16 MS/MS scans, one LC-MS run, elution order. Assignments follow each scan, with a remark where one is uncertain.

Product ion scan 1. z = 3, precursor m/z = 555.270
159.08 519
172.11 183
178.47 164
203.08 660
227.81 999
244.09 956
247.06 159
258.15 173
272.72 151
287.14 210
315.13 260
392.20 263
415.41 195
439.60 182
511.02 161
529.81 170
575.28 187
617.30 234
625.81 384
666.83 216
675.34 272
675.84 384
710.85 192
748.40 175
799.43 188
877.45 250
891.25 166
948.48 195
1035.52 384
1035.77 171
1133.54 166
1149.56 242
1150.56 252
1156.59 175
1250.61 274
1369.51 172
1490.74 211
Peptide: AGDAVTNSAEKVENKM (confident, 99%)
PTMs: none | Neutral mass: 1662.788 Da | Order not fixed by the main ion series: A1-D3, K11-E13, N14-M16
Fragment annotation: 392.20 y3 +NKM, 748.40 y6 +KVE, 877.45 y7 +E, 948.48 y8 +A, 1035.52 y9 +S, 1149.56 y10 +N, 575.28 y10 2+, 1250.61 y11 +T, 625.81 y11 2+, 675.34 y12 2+ +V, 244.09 b3 +AGD, 315.13 b4 +A, 617.30 y11-NH3 2+, 666.83 y12-NH3 2+, 287.14 a4, 159.08 SA internal, 258.15 EK internal, 675.84 y12 2+ 13C, 1150.56 y10 13C

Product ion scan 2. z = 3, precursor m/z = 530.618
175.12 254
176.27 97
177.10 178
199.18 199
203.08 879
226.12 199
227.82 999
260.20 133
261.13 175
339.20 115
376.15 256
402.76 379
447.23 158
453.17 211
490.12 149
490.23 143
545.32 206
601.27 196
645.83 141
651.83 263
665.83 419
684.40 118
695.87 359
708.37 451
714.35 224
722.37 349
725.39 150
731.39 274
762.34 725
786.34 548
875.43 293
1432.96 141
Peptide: GAADAERDIRGFALK (probable, 90%)
PTMs: none | Neutral mass: 1588.832 Da | Order not fixed by the main ion series: G1-A2, D4-D8, I9-A13
Fragment annotation: 260.20 y2 +LK, 402.76 y7 2+, 695.87 y12 2+, 731.39 y13 2+ +A, 786.34 b8, 665.83 b13 2+, 722.37 b14 2+ +L

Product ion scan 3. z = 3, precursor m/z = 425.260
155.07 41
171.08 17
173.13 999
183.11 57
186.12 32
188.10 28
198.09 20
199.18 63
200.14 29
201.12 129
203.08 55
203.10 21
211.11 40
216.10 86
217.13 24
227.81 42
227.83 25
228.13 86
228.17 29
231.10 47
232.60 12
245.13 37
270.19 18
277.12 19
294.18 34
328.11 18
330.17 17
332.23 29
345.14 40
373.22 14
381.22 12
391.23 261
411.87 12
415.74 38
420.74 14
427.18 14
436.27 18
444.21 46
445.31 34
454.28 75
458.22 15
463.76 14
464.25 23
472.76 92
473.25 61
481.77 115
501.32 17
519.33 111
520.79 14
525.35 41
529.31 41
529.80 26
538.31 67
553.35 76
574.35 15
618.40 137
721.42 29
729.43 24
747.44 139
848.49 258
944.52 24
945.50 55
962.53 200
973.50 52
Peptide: RLPSVFEIGKK (probable, 90%)
PTMs: none | Neutral mass: 1272.758 Da | Order not fixed by the main ion series: P3-S4, G9-K11
Fragment annotation: 332.23 y3 +GKK, 445.31 y4 +I, 574.35 y5 +E, 721.42 y6 +F, 373.22 y10 3+, 270.19 b2 +RL, 454.28 b4 +PS, 553.35 b5 +V, 436.27 b4-H2O, 525.35 a5
Likely interfering peptide: SLINTEVKPFK/3 at m/z 425.92, with 201.12 b2, 294.18 y2, 391.23 y3, 519.33 y4, 618.40 y5, 747.44 y6, 848.49 y7, 962.53 y8

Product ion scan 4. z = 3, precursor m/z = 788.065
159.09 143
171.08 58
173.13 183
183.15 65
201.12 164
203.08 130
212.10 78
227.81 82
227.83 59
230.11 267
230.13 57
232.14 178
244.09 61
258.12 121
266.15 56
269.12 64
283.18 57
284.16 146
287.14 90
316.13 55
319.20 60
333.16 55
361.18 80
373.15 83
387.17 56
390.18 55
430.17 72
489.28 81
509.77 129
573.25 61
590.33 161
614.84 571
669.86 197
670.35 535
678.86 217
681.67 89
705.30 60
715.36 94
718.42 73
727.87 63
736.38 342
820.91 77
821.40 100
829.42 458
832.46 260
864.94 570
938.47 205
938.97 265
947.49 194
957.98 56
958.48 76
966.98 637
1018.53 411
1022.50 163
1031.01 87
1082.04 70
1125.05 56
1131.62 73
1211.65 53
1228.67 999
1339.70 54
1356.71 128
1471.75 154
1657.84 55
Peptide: LSTQGFAWDQPIADNKTKEGR (confident, 99%)
PTMs: none | Neutral mass: 2361.173 Da | Order not fixed by the main ion series: G20-R21
Fragment annotation: 232.14 y2 +GR, 361.18 y3 +E, 489.28 y4 +K, 590.33 y5 +T, 718.42 y6 +K, 832.46 y7 +N, 947.49 y8 +D, 1018.53 y9 +A, 509.77 y9 2+, 1131.62 y10 +I, 1228.67 y11 +P, 614.84 y11 2+, 1356.71 y12 +Q, 678.86 y12 2+, 1471.75 y13 +D, 736.38 y13 2+, 1657.84 y14 +W, 829.42 y14 2+, 864.94 y15 2+ +A, 938.47 y16 2+ +F, 966.98 y17 2+ +G, 1031.01 y18 2+ +Q, 1125.05 y20 2+ +ST, 201.12 b2 +LS, 1211.65 y11-NH3, 1339.70 y12-NH3, 669.86 y12-H2O 2+, 670.35 y12-NH3 2+, 727.87 y13-NH3 2+, 820.91 y14-NH3 2+, 957.98 y17-H2O 2+, 958.48 y17-NH3 2+, 1022.50 y18-NH3 2+, 284.16 b3-H2O, 173.13 a2, 212.10 TQ-H2O internal, 230.11 TQ internal, 230.13 AW-CO internal, 244.09 DQ internal, 258.12 AW internal, 269.12 TQG-H2O internal, 287.14 TQG internal, 333.16 QGF internal, 373.15 AWD internal, 430.17 WDQ internal, 159.09 imm W, 821.40 y14-NH3 2+ 13C, 938.97 y16 2+ 13C

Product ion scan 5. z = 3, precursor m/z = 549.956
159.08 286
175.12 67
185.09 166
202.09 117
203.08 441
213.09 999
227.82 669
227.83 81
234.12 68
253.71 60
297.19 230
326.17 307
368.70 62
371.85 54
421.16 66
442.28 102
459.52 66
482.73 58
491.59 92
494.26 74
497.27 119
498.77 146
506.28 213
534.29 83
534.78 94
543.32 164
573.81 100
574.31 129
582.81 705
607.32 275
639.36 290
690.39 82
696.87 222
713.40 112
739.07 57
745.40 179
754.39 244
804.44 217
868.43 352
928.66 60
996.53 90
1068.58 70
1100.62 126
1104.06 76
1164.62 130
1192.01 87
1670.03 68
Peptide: SAPDLPAKNFTAM[Oxidation]LR (confident, 99%)
PTMs: oxidation on M13 | Neutral mass: 1646.846 Da | Order not fixed by the main ion series: S1-A2, F10-T11, A12-L14
Fragment annotation: 175.12 y1 +R, 506.28 y4 +AM[Oxidation]L, 754.39 y6 +FT, 868.43 y7 +N, 996.53 y8 +K, 498.77 y8 2+, 534.29 y9 2+ +A, 1164.62 y10 +P, 582.81 y10 2+, 639.36 y11 2+ +L, 696.87 y12 2+ +D, 745.40 y13 2+ +P, 497.27 y13 3+, 159.08 b2 +SA, 442.28 y4-CH4SO, 543.32 y5-CH4SO, 690.39 y6-CH4SO, 804.44 y7-CH4SO, 1100.62 y10-CH4SO, 573.81 y10-H2O 2+, 574.31 y10-NH3 2+, 713.40 y13-CH4SO 2+, 185.09 PD-CO internal, 213.09 PD internal, 297.19 PAK internal, 326.17 PDL internal, 494.26 PDLPA internal, 534.78 y9 2+ 13C

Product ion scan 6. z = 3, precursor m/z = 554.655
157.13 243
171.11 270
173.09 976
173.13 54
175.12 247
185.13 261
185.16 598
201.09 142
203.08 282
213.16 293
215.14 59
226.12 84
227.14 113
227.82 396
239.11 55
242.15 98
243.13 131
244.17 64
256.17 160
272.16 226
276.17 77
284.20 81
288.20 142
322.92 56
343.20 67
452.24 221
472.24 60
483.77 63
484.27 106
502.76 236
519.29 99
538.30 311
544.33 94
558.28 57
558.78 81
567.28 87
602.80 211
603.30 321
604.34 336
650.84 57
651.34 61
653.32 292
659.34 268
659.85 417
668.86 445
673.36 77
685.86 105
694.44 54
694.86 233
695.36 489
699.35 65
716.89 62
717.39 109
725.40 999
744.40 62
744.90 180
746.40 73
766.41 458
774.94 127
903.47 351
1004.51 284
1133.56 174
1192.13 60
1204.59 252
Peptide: LVLEVAAHLGDNRVR (confident, 99%)
PTMs: none | Protein match: ATP synthase subunit beta (atpD, Q0PC30) | Residues: 41-55 | Neutral mass: 1660.943 Da | Order not fixed by the main ion series: V5-A6, H8-D11, N12-V14
Fragment annotation: 175.12 y1 +R, 544.33 y4 +NRV, 483.77 y8 2+, 519.29 y9 2+ +A, 604.34 y11 2+ +VA, 668.86 y12 2+ +E, 725.40 y13 2+ +L, 774.94 y14 2+ +V, 213.16 b2 +LV, 699.35 y6-NH3, 659.85 y12-H2O 2+, 716.89 y13-NH3 2+, 766.41 y14-NH3 2+, 185.16 a2, 242.15 VAA internal

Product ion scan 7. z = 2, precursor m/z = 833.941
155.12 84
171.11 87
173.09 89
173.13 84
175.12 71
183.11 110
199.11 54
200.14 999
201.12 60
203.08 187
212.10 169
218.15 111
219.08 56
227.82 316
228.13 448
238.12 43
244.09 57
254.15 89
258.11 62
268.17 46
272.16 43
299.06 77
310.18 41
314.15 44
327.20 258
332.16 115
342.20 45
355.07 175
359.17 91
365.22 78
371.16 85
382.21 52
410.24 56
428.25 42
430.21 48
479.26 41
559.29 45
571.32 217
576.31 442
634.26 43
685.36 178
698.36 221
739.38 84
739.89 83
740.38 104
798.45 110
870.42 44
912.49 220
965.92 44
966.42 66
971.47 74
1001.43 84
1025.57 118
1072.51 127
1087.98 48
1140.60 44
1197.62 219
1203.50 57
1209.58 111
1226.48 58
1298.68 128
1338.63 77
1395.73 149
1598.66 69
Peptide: IGTPTGDINLNPEAVR (confident, 99%)
PTMs: none | Neutral mass: 1665.867 Da | Order not fixed by the main ion series: I1-G2, P12-V15
Fragment annotation: 175.12 y1 +R, 571.32 y5, 685.36 y6 +N, 798.45 y7 +L, 912.49 y8 +N, 1025.57 y9 +I, 1140.60 y10 +D, 1197.62 y11 +G, 1298.68 y12 +T, 1395.73 y13 +P, 698.36 y13 2+, 171.11 b2 +IG, 272.16 b3 +T, 739.89 y14-H2O 2+, 254.15 b3-H2O, 371.16 PTGD internal, 740.38 y14-H2O 2+ 13C

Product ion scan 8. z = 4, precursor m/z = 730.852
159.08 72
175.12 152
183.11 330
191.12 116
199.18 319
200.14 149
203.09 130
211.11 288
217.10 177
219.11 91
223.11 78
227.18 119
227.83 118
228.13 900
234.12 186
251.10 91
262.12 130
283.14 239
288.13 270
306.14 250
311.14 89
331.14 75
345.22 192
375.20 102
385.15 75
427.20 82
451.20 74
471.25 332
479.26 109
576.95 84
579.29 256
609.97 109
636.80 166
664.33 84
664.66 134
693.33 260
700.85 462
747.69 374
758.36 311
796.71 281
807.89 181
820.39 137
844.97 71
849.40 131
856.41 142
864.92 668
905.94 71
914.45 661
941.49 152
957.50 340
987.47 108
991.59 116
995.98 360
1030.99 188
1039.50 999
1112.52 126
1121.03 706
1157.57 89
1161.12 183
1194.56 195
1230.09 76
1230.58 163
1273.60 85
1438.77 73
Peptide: LNFSAFYSYVNVDKDTDSTHRDAVR (confident, 99%)
PTMs: none | Protein match: Major outer membrane protein (cmp, J9PEU7) | Residues: 385-409 | Neutral mass: 2919.379 Da | Order not fixed by the main ion series: L1-N2, T16-D17, S18-D22, A23-V24
Fragment annotation: 175.12 y1 +R, 345.22 y3 +AV, 941.49 y8, 471.25 y8 2+, 1157.57 y10 +TD, 579.29 y10 2+, 636.80 y11 2+ +D, 700.85 y12 2+ +K, 758.36 y13 2+ +D, 807.89 y14 2+ +V, 864.92 y15 2+ +N, 576.95 y15 3+, 914.45 y16 2+ +V, 609.97 y16 3+, 995.98 y17 2+ +Y, 664.33 y17 3+, 1039.50 y18 2+ +S, 693.33 y18 3+, 1121.03 y19 2+ +Y, 747.69 y19 3+, 1194.56 y20 2+ +F, 796.71 y20 3+, 1230.09 y21 2+ +A, 820.39 y21 3+, 1273.60 y22 2+ +S, 849.40 y22 3+, 228.13 b2 +LN, 375.20 b3 +F, 856.41 y15-NH3 2+, 905.94 y16-NH3 2+, 987.47 y17-NH3 2+, 1030.99 y18-NH3 2+, 1112.52 y19-NH3 2+, 211.11 b2-NH3, 200.14 a2, 159.08 SA internal, 191.12 AF-CO internal, 219.11 AF internal, 223.11 YS-CO internal, 234.12 NF-CO internal, 251.10 YS internal, 262.12 NF internal, 283.14 FY-CO internal, 288.13 FSA-H2O internal, 306.14 FSA internal, 311.14 FY internal, 664.66 y17 3+ 13C, 1230.58 y21 2+ 13C

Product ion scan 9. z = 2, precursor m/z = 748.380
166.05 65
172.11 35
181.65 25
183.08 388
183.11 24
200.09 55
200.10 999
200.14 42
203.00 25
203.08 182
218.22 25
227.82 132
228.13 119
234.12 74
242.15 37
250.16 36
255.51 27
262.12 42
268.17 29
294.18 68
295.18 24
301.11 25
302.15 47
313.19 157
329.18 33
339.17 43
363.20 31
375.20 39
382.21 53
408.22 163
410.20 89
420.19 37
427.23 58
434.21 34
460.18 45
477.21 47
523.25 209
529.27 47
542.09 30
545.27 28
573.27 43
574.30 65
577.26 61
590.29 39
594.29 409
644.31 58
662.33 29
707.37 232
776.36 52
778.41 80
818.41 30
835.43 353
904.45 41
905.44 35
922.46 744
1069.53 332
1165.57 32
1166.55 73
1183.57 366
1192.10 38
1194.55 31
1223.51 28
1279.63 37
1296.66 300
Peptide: AQLNFSGAIADNFK (possible, 50%) or AQINFSGAIADNFK (possible, 50%)
Neutral mass: 1494.745 Da
Fragment annotation (top candidate): 294.18 y2 +FK, 408.22 y3 +N, 523.25 y4 +D, 594.29 y5 +A, 707.37 y6 +I, 778.41 y7 +A, 835.43 y8 +G, 922.46 y9 +S, 1069.53 y10 +F, 1183.57 y11 +N, 1296.66 y12 +L, 200.10 b2 +AQ, 313.19 b3 +L, 427.23 b4 +N, 574.30 b5 +F, 577.26 y5-NH3, 818.41 y8-NH3, 904.45 y9-H2O, 905.44 y9-NH3, 1165.57 y11-H2O, 1166.55 y11-NH3, 1279.63 y12-NH3, 183.08 b2-NH3, 295.18 b3-H2O, 410.20 b4-NH3, 644.31 b6-NH3, 172.11 a2, 200.14 LN-CO internal, 228.13 LN internal, 234.12 NF-CO internal, 242.15 QL internal, 262.12 NF internal, 301.11 ADN internal, 329.18 SGAI internal, 375.20 LNF internal

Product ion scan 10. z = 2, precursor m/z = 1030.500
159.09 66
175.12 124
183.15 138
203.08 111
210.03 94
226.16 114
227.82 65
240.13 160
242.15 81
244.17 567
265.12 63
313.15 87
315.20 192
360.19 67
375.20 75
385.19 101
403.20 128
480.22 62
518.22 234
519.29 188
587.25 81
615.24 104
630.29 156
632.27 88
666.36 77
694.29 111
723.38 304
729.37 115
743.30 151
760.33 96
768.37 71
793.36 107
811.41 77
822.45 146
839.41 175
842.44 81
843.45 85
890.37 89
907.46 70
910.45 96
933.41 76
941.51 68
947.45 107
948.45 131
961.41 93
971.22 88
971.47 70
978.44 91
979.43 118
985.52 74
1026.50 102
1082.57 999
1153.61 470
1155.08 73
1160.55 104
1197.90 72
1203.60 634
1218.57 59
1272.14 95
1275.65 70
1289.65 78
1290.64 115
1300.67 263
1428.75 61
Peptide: [Gln->pyro-Glu]-QKYDNQFAPYVGFGFAPK (confident, 99%)
PTMs: cyclisation to pyroglutamate on the N-terminus | Neutral mass: 2058.985 Da | Order not fixed by the main ion series: Q1-K2, G14-F15, P17-K18
Fragment annotation: 244.17 y2 +PK, 315.20 y3 +A, 519.29 y5 +GF, 666.36 y6 +F, 723.38 y7 +G, 822.45 y8 +V, 985.52 y9 +Y, 1082.57 y10 +P, 1153.61 y11 +A, 1300.67 y12 +F, 240.13 b2 +[Gln->pyro-Glu]-QK, 403.20 b3 +Y, 518.22 b4 +D, 632.27 b5 +N, 760.33 b6 +Q, 978.44 b8 +FA, 226.16 y2-H2O, 385.19 b3-H2O, 615.24 b5-NH3, 743.30 b6-NH3, 890.37 b7-NH3, 961.41 b8-NH3, 948.45 b17-H2O 2+, 375.20 a3, 360.19 PYV internal

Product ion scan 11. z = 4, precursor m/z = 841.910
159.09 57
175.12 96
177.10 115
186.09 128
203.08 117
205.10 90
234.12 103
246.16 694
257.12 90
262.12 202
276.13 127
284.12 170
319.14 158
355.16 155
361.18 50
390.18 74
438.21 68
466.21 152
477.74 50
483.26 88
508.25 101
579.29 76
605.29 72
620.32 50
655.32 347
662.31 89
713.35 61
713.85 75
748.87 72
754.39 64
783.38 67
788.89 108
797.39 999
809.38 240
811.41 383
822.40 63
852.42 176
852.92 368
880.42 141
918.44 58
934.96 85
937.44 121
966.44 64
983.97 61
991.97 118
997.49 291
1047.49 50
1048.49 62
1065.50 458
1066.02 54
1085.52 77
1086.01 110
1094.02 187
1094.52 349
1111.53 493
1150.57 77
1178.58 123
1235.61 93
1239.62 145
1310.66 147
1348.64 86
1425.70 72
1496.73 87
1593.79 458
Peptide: VKDDFGFAGQIGFNFQPADAKNWGVFFDAR (confident, 99%)
PTMs: none | Neutral mass: 3363.611 Da | Order not fixed by the main ion series: V1-F5
Fragment annotation: 175.12 y1 +R, 246.16 y2 +A, 361.18 y3 +D, 508.25 y4 +F, 655.32 y5 +F, 754.39 y6 +V, 811.41 y7 +G, 997.49 y8 +W, 1111.53 y9 +N, 1239.62 y10 +K, 620.32 y10 2+, 1310.66 y11 +A, 1425.70 y12 +D, 713.35 y12 2+, 1593.79 y14 +PA, 797.39 y14 2+, 991.97 y17 2+ +NFQ, 1094.02 y19 2+ +GF, 1150.57 y20 2+ +I, 605.29 b5, 662.31 b6 +G, 809.38 b7 +F, 880.42 b8 +A, 937.44 b9 +G, 1065.50 b10 +Q, 1178.58 b11 +I, 1235.61 b12 +G, 1496.73 b14 +FN, 748.87 b14 2+, 822.40 b15 2+ +F, 934.96 b17 2+ +QP, 788.89 y14-NH3 2+, 852.42 y15-H2O 2+, 852.92 y15-NH3 2+, 1085.52 y19-NH3 2+, 1047.49 b10-H2O, 1048.49 b10-NH3, 177.10 FG-CO internal, 186.09 GQ internal, 205.10 FG internal, 234.12 FN-CO internal, 257.12 AGQ internal, 262.12 FN internal, 276.13 FQ internal, 284.12 PAD internal, 319.14 GFN internal, 355.16 PADA internal, 390.18 NFQ internal, 466.21 GFNF internal, 483.26 PADAK internal, 159.09 imm W, 713.85 y12 2+ 13C, 1094.52 y19 2+ 13C

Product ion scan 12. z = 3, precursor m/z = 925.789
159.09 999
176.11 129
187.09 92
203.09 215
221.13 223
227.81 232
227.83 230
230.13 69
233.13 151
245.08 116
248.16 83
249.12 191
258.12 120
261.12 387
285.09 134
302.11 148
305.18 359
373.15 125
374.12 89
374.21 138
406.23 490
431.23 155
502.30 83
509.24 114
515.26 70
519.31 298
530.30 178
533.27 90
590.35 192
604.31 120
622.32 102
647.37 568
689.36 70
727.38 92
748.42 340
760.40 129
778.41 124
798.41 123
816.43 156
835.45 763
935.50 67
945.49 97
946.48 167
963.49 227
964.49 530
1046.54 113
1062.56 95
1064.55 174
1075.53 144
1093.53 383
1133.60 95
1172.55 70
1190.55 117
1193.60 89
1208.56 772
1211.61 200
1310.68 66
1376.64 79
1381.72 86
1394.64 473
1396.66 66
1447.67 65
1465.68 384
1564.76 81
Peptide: FTPYIGVGGTAFVAWDEESTGALTGTK (confident, 98%)
PTMs: none | Neutral mass: 2774.345 Da | Order not fixed by the main ion series: F1-T2, P3-Y4, G6-V7, G8-A11, E18-S19, T26-K27
Fragment annotation: 248.16 y2 +TK, 305.18 y3 +G, 406.23 y4 +T, 519.31 y5 +L, 590.35 y6 +A, 647.37 y7 +G, 748.42 y8 +T, 964.49 y10 +ES, 1093.53 y11 +E, 1208.56 y12 +D, 1394.64 y13 +W, 1465.68 y14 +A, 1564.76 y15 +V, 249.12 b2 +FT, 509.24 b4 +PY, 622.32 b5 +I, 778.41 b7 +GV, 1064.55 b11, 1211.61 b12 +F, 1310.68 b13 +V, 1381.72 b14 +A, 946.48 y10-H2O, 1075.53 y11-H2O, 1190.55 y12-H2O, 1376.64 y13-H2O, 1447.67 y14-H2O, 604.31 b5-H2O, 760.40 b7-H2O, 1046.54 b11-H2O, 1193.60 b12-H2O, 221.13 a2, 230.13 AW-CO internal, 233.13 PY-CO internal, 245.08 DE internal, 258.12 AW internal, 261.12 PY internal, 302.11 WD internal, 373.15 AWD internal, 374.12 DEE internal, 374.21 PYI internal, 431.23 PYIG internal, 530.30 PYIGV internal, 159.09 imm W

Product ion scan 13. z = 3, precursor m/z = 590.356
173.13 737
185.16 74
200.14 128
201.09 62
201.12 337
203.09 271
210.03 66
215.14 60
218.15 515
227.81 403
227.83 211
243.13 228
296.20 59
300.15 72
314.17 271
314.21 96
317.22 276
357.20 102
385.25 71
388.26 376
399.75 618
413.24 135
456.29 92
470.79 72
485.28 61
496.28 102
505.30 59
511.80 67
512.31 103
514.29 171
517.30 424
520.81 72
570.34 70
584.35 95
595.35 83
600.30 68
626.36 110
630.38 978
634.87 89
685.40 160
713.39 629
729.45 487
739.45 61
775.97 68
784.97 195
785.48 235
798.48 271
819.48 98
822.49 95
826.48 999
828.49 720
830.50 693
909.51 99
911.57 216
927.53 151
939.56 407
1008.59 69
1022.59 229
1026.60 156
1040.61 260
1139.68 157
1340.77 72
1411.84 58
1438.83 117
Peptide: ISNIRELITVLEAVAK (confident, 99%)
PTMs: none | Neutral mass: 1768.046 Da | Order not fixed by the main ion series: N3-R5, A15-K16
Fragment annotation: 218.15 y2 +AK, 317.22 y3 +V, 388.26 y4 +A, 517.30 y5 +E, 630.38 y6 +L, 729.45 y7 +V, 830.50 y8 +T, 784.97 y14 2+, 828.49 y15 2+ +S, 201.12 b2 +IS, 584.35 b5 +NIR, 713.39 b6 +E, 357.20 b6 2+, 826.48 b7 +L, 939.56 b8 +I, 1040.61 b9 +T, 520.81 b9 2+, 1139.68 b10 +V, 570.34 b10 2+, 200.14 y2-H2O, 775.97 y14-H2O 2+, 819.48 y15-H2O 2+, 1022.59 b9-H2O, 511.80 b9-H2O 2+, 173.13 a2, 685.40 a6, 798.48 a7, 911.57 a8, 201.09 EA internal, 215.14 IT internal, 243.13 EL internal, 296.20 ITV-H2O internal, 300.15 EAV internal, 314.17 LEA internal, 314.21 ITV internal, 413.24 VLEA internal, 785.48 y14 2+ 13C

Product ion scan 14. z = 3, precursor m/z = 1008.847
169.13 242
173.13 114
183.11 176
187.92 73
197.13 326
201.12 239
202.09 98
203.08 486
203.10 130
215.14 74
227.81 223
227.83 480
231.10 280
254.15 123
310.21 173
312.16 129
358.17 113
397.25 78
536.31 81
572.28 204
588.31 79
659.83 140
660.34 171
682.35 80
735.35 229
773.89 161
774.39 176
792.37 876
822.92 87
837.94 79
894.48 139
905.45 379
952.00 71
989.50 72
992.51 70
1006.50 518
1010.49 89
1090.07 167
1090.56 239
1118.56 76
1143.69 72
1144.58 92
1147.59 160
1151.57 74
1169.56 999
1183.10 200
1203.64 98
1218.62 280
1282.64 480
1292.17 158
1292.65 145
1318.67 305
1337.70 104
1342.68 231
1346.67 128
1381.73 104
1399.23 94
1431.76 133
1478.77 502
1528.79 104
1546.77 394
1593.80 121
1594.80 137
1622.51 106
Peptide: VTAGGATAAKFDLDIDPVIYTLGYSYRF (confident, 99%)
PTMs: none | Neutral mass: 3023.519 Da | Order not fixed by the main ion series: V1-T2, A3-D12, S25-F28
Fragment annotation: 572.28 y4, 735.35 y5 +Y, 792.37 y6 +G, 905.45 y7 +L, 1006.50 y8 +T, 1169.56 y9 +Y, 1282.64 y10 +I, 1381.73 y11 +V, 1478.77 y12 +P, 1593.80 y13 +D, 201.12 b2 +VT, 1090.56 b12, 1203.64 b13 +L, 1318.67 b14 +D, 659.83 b14 2+, 1431.76 b15 +I, 1546.77 b16 +D, 773.89 b16 2+, 183.11 b2-H2O, 254.15 b3-H2O, 682.35 b9-H2O, 1218.62 b24-NH3 2+, 173.13 a2, 169.13 PV-CO internal, 197.13 PV internal, 215.14 TL internal, 310.21 PVI internal, 312.16 DPV internal, 660.34 b14 2+ 13C, 774.39 b16 2+ 13C, 1594.80 y13 13C

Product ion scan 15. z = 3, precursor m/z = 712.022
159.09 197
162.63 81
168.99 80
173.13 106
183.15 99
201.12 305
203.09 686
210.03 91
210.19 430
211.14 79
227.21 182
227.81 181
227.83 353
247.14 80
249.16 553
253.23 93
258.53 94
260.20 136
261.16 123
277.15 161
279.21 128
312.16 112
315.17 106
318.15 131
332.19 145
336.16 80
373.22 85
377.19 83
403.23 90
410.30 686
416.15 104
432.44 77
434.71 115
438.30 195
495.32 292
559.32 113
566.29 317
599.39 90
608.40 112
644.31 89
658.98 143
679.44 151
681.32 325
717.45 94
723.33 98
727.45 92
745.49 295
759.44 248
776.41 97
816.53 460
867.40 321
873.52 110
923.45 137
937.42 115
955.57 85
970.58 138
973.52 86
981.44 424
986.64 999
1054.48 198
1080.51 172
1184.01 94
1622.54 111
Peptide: YISTFLESLVNWDYANAK (probable, 90%)
PTMs: none | Neutral mass: 2133.044 Da | Order not fixed by the main ion series: Y1-I2, S3-L9, N16-K18
Fragment annotation: 332.19 y3 +NAK, 403.23 y4 +A, 566.29 y5 +Y, 681.32 y6 +D, 867.40 y7 +W, 981.44 y8 +N, 1080.51 y9 +V, 277.15 b2 +YI, 201.12 y2-NH3, 315.17 y3-NH3, 923.45 b8-H2O, 249.16 a2, 318.15 STF-H2O internal, 336.16 STF internal, 416.15 NWD internal, 159.09 imm W

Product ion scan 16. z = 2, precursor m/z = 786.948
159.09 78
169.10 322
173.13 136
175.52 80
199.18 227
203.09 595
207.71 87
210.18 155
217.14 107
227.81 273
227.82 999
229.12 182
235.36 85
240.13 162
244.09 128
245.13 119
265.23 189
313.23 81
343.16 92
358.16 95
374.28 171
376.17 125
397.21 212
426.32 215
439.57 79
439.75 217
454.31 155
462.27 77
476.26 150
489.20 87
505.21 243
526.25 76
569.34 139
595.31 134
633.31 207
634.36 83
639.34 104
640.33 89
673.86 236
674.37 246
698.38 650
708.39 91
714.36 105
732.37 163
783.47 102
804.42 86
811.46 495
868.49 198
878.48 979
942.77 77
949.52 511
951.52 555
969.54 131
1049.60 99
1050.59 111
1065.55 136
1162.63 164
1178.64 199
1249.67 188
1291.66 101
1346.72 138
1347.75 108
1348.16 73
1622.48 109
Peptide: LIPALDELIATFEK (probable, 90%)
PTMs: none | Protein match: Fumarate hydratase class II (fumC, O69294) | Residues: 159-172 | Neutral mass: 1571.881 Da | Order not fixed by the main ion series: D6-L8, A10-K14
Fragment annotation: 595.31 y5, 708.39 y6 +I, 1065.55 y9 +DEL, 1178.64 y10 +L, 1249.67 y11 +A, 1346.72 y12 +P, 673.86 y12 2+, 199.18 a2, 674.37 y12 2+ 13C

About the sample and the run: The enzyme used for digestion was trypsin. The mass spectrometer used for acquisition was Orbitrap Exploris 240.